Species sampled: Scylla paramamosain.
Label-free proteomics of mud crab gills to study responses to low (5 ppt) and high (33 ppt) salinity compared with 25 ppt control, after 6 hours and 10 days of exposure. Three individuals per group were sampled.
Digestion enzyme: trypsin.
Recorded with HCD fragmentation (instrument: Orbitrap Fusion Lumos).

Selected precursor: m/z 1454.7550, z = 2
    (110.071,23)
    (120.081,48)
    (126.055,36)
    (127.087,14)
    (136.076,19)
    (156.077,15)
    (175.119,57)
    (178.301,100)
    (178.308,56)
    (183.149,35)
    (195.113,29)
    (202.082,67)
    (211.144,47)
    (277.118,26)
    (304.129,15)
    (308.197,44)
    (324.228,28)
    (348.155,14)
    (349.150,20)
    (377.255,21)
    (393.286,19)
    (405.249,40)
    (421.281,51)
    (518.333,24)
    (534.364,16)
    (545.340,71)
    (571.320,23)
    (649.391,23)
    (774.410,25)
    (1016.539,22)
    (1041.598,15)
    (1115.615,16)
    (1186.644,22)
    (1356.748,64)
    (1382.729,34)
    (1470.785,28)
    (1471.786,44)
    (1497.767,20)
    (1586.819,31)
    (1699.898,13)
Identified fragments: nothing assigned
Proposed sequence: none found
Neutral mass: 2907.495 Da